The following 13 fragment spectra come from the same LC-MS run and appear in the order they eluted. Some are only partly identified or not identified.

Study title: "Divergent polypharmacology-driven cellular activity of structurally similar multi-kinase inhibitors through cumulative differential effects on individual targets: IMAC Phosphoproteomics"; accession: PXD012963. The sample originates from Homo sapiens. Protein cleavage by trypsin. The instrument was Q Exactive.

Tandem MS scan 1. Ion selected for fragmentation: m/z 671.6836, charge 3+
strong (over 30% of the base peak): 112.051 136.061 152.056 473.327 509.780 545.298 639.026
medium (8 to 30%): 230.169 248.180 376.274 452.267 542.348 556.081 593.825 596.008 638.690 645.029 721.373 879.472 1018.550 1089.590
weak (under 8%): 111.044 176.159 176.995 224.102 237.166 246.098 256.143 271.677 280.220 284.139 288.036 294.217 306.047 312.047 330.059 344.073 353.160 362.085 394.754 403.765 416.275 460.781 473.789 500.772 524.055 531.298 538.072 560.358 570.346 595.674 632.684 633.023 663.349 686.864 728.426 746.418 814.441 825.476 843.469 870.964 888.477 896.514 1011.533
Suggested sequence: (+229.16)-K(+229.16)NSDDAPWS(+79.97)PK(+229.16) with an M+1 precursor
Estimated probability: 99%
Alternative assignments: nothing close
Modifications: a TMT 6/10/11-plex tag on the N-terminus, a TMT 6/10/11-plex tag on K1, phosphorylation on S9 and a TMT 6/10/11-plex tag on K11 | Elemental formula: C78[13C]12H142N18[15N]3O28P | Source protein: Histone lysine demethylase PHF8 (PHF8, Q9UPP1) | Position in protein: 872-882 | Residues the ladder does not order: N2-S3
Identified fragments:
ion	m/z
b5++	509.78
precursor-H3PO4+++ isotope	639.03
y2	473.33
b6++	545.30
b9-H3PO4++	721.37
b4++	452.27
whole tag	230.17
b5	1018.55
y3-H3PO4	542.35
b7++	593.83
b6	1089.59
y1	376.27
precursor-H3PO4+++	638.69
y5-H3PO4	825.48
y6-H3PO4	896.51
y4-H3PO4	728.43
b5-H2O++	500.77
y3-H3PO4++	271.68
internal PW	284.14
b8++	686.86
y2++	237.17
y7-H3PO4	1011.53
internal PW-CO	256.14
b3++	394.75
b1++	294.22

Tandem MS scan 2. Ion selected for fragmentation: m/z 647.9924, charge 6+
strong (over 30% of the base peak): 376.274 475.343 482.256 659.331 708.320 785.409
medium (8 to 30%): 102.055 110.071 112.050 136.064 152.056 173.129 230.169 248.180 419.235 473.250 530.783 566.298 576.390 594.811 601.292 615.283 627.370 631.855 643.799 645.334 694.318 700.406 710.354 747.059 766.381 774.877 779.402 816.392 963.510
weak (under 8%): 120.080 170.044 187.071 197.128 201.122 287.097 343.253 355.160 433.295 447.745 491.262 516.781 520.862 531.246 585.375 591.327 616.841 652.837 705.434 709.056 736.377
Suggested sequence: (+229.16)-ILEDHGS(+79.97)PAGEIDDEDK(+229.16)DK(+229.16)DETETVK(+229.16) with an M+1 precursor
Estimated probability: 99%
Alternative assignments: nothing close
Modifications: a TMT 6/10/11-plex tag on the N-terminus, phosphorylation on S7, a TMT 6/10/11-plex tag on K17, a TMT 6/10/11-plex tag on K19 and a TMT 6/10/11-plex tag on K26 | Elemental formula: C151[13C]16H270N35[15N]4O63P | Source protein: Pericentriolar material 1 protein (PCM1, Q15154) | Position in protein: 1724-1749 | Residues the ladder does not order: L2-E3, P8-A9, D14-D16, K17-T22
Identified fragments:
ion	m/z
b7-H3PO4++	482.26
y1	376.27
b11++	708.32
b11-H3PO4++	659.33
y14+++	785.41
y2	475.34
whole tag	230.17
y3	576.39
b9++	615.28
b10++	643.80
b8-H3PO4++	530.78
b4	700.41
b10-H3PO4++	594.81
imm H	110.07
b7-H3PO4	963.51
y13+++	747.06
imm E	102.06
internal TV-CO	173.13
b9-H3PO4++	566.30
y10+++	627.37
b5++	419.24
y4	705.43
internal GE	187.07
b7++	531.25
internal PAGE	355.16
b6++	447.75
b3	585.38
b1	343.25
internal TV	201.12

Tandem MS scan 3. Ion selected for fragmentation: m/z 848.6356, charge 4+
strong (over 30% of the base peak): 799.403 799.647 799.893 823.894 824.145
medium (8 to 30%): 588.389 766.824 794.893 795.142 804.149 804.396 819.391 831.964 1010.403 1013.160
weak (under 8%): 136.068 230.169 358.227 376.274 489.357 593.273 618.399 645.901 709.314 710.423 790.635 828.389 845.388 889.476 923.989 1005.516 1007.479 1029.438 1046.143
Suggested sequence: (+229.16)-QNGSNDS(+79.97)DRYS(+79.97)DNEEDSK(+229.16)IELK(+229.16) with an M+1 precursor
Estimated probability: 90%
Alternative assignments: nothing close
Modifications: a TMT 6/10/11-plex tag on the N-terminus, phosphorylation on S7, phosphorylation on S11, a TMT 6/10/11-plex tag on K18 and a TMT 6/10/11-plex tag on K22 | Elemental formula: C125[13C]12H221N34[15N]3O58P2 | Source protein: Lamina-associated polypeptide 2, isoforms beta/gamma (TMPO, P42167) | Position in protein: 174-195 | Residues the ladder does not order: N2-D6, S7-S11, N13-E14, S17-I19
Identified fragments:
ion	m/z
precursor-H3PO4++++	823.89
precursor-H3PO4++++ isotope	824.15
y6++	588.39
y10++	831.96
y11++	889.48
whole tag	230.17
b9-H3PO4++	593.27
y13-H3PO4++	1005.52
b6	845.39
y8++	710.42
y7++	645.90
y2	489.36
y12-H3PO4++	923.99
b8-H3PO4	1029.44
y3	618.40
y1	376.27
b1	358.23

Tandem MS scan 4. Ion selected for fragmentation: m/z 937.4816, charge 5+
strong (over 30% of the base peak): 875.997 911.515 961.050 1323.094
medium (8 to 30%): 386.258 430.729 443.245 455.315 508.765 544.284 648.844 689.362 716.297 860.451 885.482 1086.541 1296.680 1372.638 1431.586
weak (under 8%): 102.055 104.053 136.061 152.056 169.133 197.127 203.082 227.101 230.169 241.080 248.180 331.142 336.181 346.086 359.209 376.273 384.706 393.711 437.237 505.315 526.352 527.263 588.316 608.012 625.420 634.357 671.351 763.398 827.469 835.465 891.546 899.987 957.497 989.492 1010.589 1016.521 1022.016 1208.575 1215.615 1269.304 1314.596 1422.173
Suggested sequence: (+229.16)-ETQTPVMAQPK(+229.16)EDEEEDDDVVAP(+15.99)K(+229.16)PPIEPEEEK(+229.16) with an M+2 precursor
Estimated probability: 85%
Alternative assignments: (+229.16)-ETQTPVMAQP(+15.99)K(+229.16)EDEEEDDDVVAPK(+229.16)PPIEPEEEK(+229.16) with an M+2 precursor, 10%
These differ only in where the modification sits.
Modifications: a TMT 6/10/11-plex tag on the N-terminus, a TMT 6/10/11-plex tag on K11, oxidation on P23, a TMT 6/10/11-plex tag on K24 and a TMT 6/10/11-plex tag on K33 | Elemental formula: C191[13C]16H330N42[15N]4O73S | Source protein: Cytoplasmic dynein 1 intermediate chain 2 (DYNC1I2, Q13409) | Position in protein: 159-191 | Residues the ladder does not order: T2-Q3, P5-V6, A8-Q9, P10-K11, E16-D17, D18-P23, P25-I27
Identified fragments under the best match:
ion	m/z
y9	1296.68
b6	885.48
b4	689.36
y9++	648.84
y5++	430.73
y5	860.45
b15++	1086.54
b13++	957.50
b9	1215.62
whole tag	230.17
b14++	1022.02
y3	634.36
b11++	835.47
b12++	899.99
y1	376.27
y10++	827.47
y2	505.32
b3	588.32
b7	1016.52
b17++	1208.58
b19-H2O++	1314.60
b4-H2O	671.35
imm M	104.05
y6	989.49
internal PPIE	437.24
y4	763.40
internal MAQ	331.14
internal PVMAQ	527.26
internal DDD	346.09
b1	359.21
imm E	102.06

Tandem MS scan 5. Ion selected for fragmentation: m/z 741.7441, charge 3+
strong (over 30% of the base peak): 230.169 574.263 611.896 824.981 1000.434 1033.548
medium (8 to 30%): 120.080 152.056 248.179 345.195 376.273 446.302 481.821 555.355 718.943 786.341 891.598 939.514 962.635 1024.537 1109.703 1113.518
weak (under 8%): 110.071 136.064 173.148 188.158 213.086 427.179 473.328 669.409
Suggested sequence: (+229.16)-DNDPDVDLFAGTK(+229.16)K(+229.16) with an M+1 precursor
Estimated probability: 99%
Alternative assignments: nothing close
Modifications: a TMT 6/10/11-plex tag on the N-terminus, a TMT 6/10/11-plex tag on K13 and a TMT 6/10/11-plex tag on K14 | Elemental formula: C90[13C]12H163N20[15N]3O31 | Residues the ladder does not order: N2-D3, P4-D5, G11-K13
Identified fragments:
ion	m/z
b3	574.26
y11++	824.98
y7++	611.90
whole tag	230.17
b7	1000.43
b5	786.34
y9++	718.94
y4	891.60
y5	962.64
y4++	446.30
y1	376.27
y5++	481.82
y6++	555.36
imm F	120.08
y6	1109.70
b1	345.20
b8	1113.52
y13++	939.51
internal DPDV	427.18
y8++	669.41
internal DP	213.09

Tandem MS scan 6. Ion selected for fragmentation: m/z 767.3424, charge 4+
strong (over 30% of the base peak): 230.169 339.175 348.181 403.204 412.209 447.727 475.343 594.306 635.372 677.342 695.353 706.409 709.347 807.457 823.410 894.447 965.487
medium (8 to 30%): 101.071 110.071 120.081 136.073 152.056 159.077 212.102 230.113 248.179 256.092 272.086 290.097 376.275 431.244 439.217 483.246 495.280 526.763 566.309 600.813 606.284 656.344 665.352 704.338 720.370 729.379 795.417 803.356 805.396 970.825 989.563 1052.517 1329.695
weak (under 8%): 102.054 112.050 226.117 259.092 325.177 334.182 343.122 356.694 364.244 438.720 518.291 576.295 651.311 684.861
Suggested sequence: (+229.16)-GGSYTQAASSDSAQGS(+79.97)DVS(+79.97)LTAC(+57.02)K(+229.16)V with an M+1 precursor
Estimated probability: 30%
Alternative assignments: (+229.16)-GGSYTQAASS(+79.97)DSAQGSDVS(+79.97)LTAC(+57.02)K(+229.16)V with an M+1 precursor, 25%; (+229.16)-GGSYTQAASSDS(+79.97)AQGSDVS(+79.97)LTAC(+57.02)K(+229.16)V with an M+1 precursor, 25%
These differ only in where the modification sits.
Identified fragments under the best match:
ion	m/z
y3	635.37
y4	706.41
b4	594.31
y5	807.46
b6	823.41
b5	695.35
b7	894.45
y2	475.34
whole tag	230.17
b5-H2O	677.34
b8	965.49
imm Q	101.07
imm Y	136.07
b3	431.24
y7-H3PO4	989.56
internal TQ	230.11
internal TQ-H2O	212.10
b9	1052.52
a4	566.31
b6-H2O	805.40
internal SSD-H2O	272.09
internal AS	159.08
a6	795.42
internal SSD	290.10
y7-H3PO4++	495.28
internal C(+57.02)K(+229.16)	518.29
b4-H2O	576.30

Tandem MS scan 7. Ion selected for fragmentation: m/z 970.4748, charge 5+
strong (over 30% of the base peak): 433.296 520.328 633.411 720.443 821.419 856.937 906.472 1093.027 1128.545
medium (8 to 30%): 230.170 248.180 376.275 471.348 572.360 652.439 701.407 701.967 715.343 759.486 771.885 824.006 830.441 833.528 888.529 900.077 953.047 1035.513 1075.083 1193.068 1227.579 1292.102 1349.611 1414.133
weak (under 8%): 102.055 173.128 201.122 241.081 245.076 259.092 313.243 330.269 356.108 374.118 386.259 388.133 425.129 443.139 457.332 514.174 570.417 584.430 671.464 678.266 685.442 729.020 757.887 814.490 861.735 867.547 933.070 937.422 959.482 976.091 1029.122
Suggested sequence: (+229.16)-C(+57.02)GS(+79.97)GPVHISGQ(+0.98)HLVAVEEDAESEDEEEEDVK(+229.16)LLSISGK(+229.16) with an M+1 precursor
Estimated probability: 90%
Alternative assignments: nothing close
Modifications: a TMT 6/10/11-plex tag on the N-terminus, carbamidomethylation on C1, phosphorylation on S3, deamidation on Q11, a TMT 6/10/11-plex tag on K31 and a TMT 6/10/11-plex tag on K38 | Elemental formula: C194[13C]12H332N48[15N]3O78PS | Source protein: Nucleophosmin (NPM1, P06748) | Position in protein: 104-141 | Residues the ladder does not order: C1-E23, D24-E25, K31-L32
Identified fragments:
ion	m/z
y3	520.33
y2	433.30
y5	720.44
b19-H3PO4++	1093.03
b14-H3PO4++	821.42
b20-H3PO4++	1128.55
b15-H3PO4++	856.94
b16-H3PO4++	906.47
y4	633.41
whole tag	230.17
b13-H3PO4++	771.89
y12++	888.53
b21-H3PO4++	1193.07
internal DVK(+229.16)	572.36
y11++	824.01
y8++	652.44
b18-H3PO4++	1035.51
b12-H3PO4++	715.34
y13++	953.05
y10++	759.49
y1	376.28
y6	833.53
y9++	701.97
y15++	1075.08
internal K(+229.16)L	471.35
internal EE	259.09
internal IS-CO	173.13
internal DVK(+229.16)L	685.44
internal EE-H2O	241.08
internal VK(+229.16)	457.33
internal IS	201.12
imm E	102.06
internal ED	245.08
internal EED	374.12
internal EED-H2O	356.11
internal VK(+229.16)L	570.42
internal K(+229.16)LL	584.43
internal K(+229.16)LLS	671.46
internal EEE	388.13

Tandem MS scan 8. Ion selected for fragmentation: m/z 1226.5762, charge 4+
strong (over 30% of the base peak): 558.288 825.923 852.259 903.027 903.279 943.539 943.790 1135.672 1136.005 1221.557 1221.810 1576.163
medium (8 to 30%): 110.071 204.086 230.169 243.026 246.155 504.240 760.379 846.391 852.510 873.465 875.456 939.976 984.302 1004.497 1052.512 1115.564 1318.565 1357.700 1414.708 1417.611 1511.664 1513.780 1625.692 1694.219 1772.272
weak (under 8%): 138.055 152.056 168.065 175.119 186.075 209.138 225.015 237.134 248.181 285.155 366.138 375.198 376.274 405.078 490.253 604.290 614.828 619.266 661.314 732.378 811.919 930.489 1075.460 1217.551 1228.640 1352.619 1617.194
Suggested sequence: (+229.16)-MENGVLGNALEGVHVEEEEGEK(+229.16)TEDESLVENNDNIDEEAR with an M+3 precursor
Estimated probability: 99%
Alternative assignments: nothing close
Modifications: a TMT 6/10/11-plex tag on the N-terminus and a TMT 6/10/11-plex tag on K22 | Elemental formula: C196[13C]8H325N53[15N]2O82S | Source protein: Nuclear autoantigenic sperm protein (NASP, P49321) | Position in protein: 101-140 | Residues the ladder does not order: M1-E2, N8-A9, E18-L28, V29-N31, N32-D33, N34-I35
Identified fragments:
ion	m/z
precursor-NH3++++	1221.56
precursor-NH3++++ isotope	1221.81
b14++	825.92
b13	1513.78
b5	760.38
y7	846.39
y4	504.24
imm H	110.07
b15++	875.46
b6	873.47
b16++	939.98
b9	1115.56
b11	1357.70
y24++	1511.66
whole tag	230.17
b17++	1004.50
y2	246.16
b12	1414.71
y12	1417.61
y26-NH3++	1617.19
b21-H2O++	1217.55
b7	930.49
b10	1228.64
y1	175.12
b4	661.31
y5	619.27
y9	1075.46
y3	375.20
b3	604.29
b2	490.25
internal LGN	285.16

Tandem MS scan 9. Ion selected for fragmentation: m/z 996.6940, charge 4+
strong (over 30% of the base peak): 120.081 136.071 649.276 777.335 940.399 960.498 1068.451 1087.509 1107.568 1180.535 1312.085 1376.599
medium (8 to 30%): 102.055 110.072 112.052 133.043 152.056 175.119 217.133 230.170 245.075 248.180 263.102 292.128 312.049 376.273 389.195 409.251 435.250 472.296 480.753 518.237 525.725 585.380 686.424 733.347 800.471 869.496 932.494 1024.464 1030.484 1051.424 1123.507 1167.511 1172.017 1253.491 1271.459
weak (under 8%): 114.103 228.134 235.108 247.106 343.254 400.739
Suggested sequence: (+229.16)-LEITNC(+57.02)FPFPQHTEDDADFDEVQYQM(+15.99)EMMR with an M+2 precursor
Estimated probability: 30%
Alternative assignments: (+229.16)-LEITNC(+57.02)FPFPQHTEDDADFDEVQYQMEM(+15.99)MR with an M+2 precursor, 30%; (+229.16)-LEITNC(+57.02)FPFPQHTEDDADFDEVQYQMEMM(+15.99)R with an M+2 precursor, 25%; (+229.16)-LEITNC(+57.02)FPFPQ(+0.98)HTEDDADFDEVQYQM(+15.99)EMMR with an M+1 precursor, 5%
Source protein: Eukaryotic translation initiation factor 3 subunit H (EIF3H, O15372) | Position in protein: 76-105
Identified fragments under the best match:
ion	m/z
imm F	120.08
b18++	1180.54
y7-CH4SO	940.40
y8-CH4SO	1068.45
b7	1107.57
b6	960.50
y5-CH4SO	649.28
y6-CH4SO	777.34
b16++	1087.51
whole tag	230.17
b3	585.38
b4	686.42
b5	800.47
imm H	110.07
b2	472.30
b18-NH3++	1172.02
imm E	102.06
imm C(cam)	133.04
y1	175.12
b1	343.25

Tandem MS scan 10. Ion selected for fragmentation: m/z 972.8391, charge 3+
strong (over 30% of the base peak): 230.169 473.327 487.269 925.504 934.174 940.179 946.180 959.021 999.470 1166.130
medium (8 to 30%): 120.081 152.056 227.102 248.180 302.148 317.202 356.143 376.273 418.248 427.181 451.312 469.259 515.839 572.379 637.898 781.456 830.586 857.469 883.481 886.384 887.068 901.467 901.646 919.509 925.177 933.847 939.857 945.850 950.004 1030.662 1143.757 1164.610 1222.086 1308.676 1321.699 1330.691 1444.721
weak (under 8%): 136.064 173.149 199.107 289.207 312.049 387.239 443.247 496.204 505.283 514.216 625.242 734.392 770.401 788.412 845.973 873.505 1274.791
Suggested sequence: (+229.16)-STS(+79.97)PFGIPEEASEMLEAK(+229.16)PK(+229.16) with an M+1 precursor
Estimated probability: 99%
Alternative assignments: nothing close
Modifications: a TMT 6/10/11-plex tag on the N-terminus, phosphorylation on S3, a TMT 6/10/11-plex tag on K18 and a TMT 6/10/11-plex tag on K20 | Elemental formula: C118[13C]12H211N25[15N]3O42PS | Source protein: G-protein coupled receptor-associated sorting protein 2 (GPRASP2, Q96D09) | Position in protein: 510-529 | Residues the ladder does not order: P4-G6, P8-E9, A11-E13
Identified fragments:
ion	m/z
y13++	959.02
y2	473.33
b3-H3PO4	487.27
whole tag	230.17
b7	999.47
y17++	1166.13
precursor-H3PO4+++	939.86
y4++	451.31
y5	1030.66
internal PEE	356.14
internal PEEA	427.18
internal PE	227.10
y6	1143.76
b6	886.38
y7++	637.90
y1	376.27
y10++	781.46
y3	830.59
internal PFG	302.15
y6++	572.38
b18++	1222.09
b2	418.25
y5++	515.84
b1	317.20
imm F	120.08
y13-H2O++	950.00
y11++	845.97
b6-H3PO4	788.41
y7	1274.79
internal PE-CO	199.11
internal PEEAS	514.22
a1	289.21

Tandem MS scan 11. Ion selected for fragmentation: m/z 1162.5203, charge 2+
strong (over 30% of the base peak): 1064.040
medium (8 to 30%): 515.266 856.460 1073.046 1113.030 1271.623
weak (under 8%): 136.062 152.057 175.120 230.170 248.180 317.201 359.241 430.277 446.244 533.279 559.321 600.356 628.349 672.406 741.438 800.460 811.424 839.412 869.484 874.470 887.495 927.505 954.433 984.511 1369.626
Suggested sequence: (+229.16)-SES(+79.97)LIDASEDS(+79.97)QLEAAIR with an M+1 precursor
Estimated probability: 65%
Alternative assignments: (+229.16)-SES(+79.97)LIDAS(+79.97)EDSQLEAAIR with an M+1 precursor, 30%
These differ only in where the modification sits.
Source protein: UBX domain-containing protein 7 (UBXN7, O94888) | Position in protein: 278-295
Identified fragments under the best match:
ion	m/z
precursor-H3PO4++	1113.03
b6-H3PO4	856.46
y12-H3PO4	1271.62
b3-H3PO4	515.27
y4	430.28
y1	175.12
b2	446.24
b4-H3PO4	628.35
whole tag	230.17
y8-H3PO4	869.48
y7	800.46
b5	839.41
b5-H3PO4	741.44
y9-H3PO4	984.51
b1	317.20
b6	954.43
y5	559.32
b7-H3PO4	927.51
y3	359.24
y6	672.41

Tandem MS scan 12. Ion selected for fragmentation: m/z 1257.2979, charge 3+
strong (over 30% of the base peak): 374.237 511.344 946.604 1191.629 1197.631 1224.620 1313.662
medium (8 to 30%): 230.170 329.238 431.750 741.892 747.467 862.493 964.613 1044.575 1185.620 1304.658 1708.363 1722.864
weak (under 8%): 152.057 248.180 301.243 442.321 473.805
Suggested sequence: (+229.16)-VLS(+79.97)PLRS(+79.97)PPLIGSESAYESFLSADDK(+229.16)ASGR with an M+2 precursor
Estimated probability: 30%
Alternative assignments: (+229.16)-VLS(+79.97)PLRSPPLIGS(+79.97)ESAYESFLSADDK(+229.16)ASGR with an M+2 precursor, 10%; (+229.16)-VLS(+79.97)PLRSPPLIGSES(+79.97)AYESFLSADDK(+229.16)ASGR with an M+2 precursor, 10%
These differ only in where the modification sits.
Identified fragments under the best match:
ion	m/z
y23++	1313.66
y5++	374.24
b3-H3PO4	511.34
y6++	431.75
y23-H2O++	1304.66
b7-H3PO4	1044.58
y5	747.47
whole tag	230.17
y6	862.49
y12++	741.89
b1	329.24
a1	301.24
b2	442.32

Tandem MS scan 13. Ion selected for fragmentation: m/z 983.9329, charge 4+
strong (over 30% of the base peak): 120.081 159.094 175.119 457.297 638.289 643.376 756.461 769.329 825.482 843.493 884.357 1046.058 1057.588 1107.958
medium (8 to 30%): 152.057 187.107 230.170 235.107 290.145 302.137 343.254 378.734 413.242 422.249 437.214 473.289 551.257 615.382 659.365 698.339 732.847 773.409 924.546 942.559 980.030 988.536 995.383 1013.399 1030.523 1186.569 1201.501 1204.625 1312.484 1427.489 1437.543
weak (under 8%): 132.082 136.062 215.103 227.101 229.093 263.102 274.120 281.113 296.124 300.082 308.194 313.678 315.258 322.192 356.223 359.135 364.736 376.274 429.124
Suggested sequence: (+229.16)-LNWLSVDFNNWK(+229.16)DWEDDS(+79.97)DEDMSNFDR with an M+2 precursor
Estimated probability: 99%
Alternative assignments: nothing close
Modifications: a TMT 6/10/11-plex tag on the N-terminus, a TMT 6/10/11-plex tag on K12 and phosphorylation on S18 | Elemental formula: C164[13C]8H243N40[15N]2O60PS | Source protein: Prostaglandin E synthase 3 (PTGES3, Q15185) | Position in protein: 96-122 | Residues the ladder does not order: F8-K12, W14-D19
Identified fragments:
ion	m/z
b3	643.38
b4	756.46
b7	1057.59
b5	843.49
y5	638.29
y6	769.33
imm W	159.09
imm F	120.08
b2	457.30
b5-H2O	825.48
b13++	1046.06
y7	884.36
y1	175.12
y16-H3PO4++	1107.96
whole tag	230.17
y8	1013.40
a3	615.38
b6	942.56
b12++	988.54
y4	551.26
y12-H3PO4	1427.49
y11-H3PO4	1312.48
b1	343.25
internal SVD	302.14
y3	437.21
y2	290.15
b6-H2O	924.55
y8-H2O	995.38
internal SV	187.11
internal DF-CO	235.11
b12-NH3++	980.03
internal K(+229.16)D	473.29
internal NWK(+229.16)D	773.41
a1	315.26
internal DF	263.10
internal NN	229.09
internal VD	215.10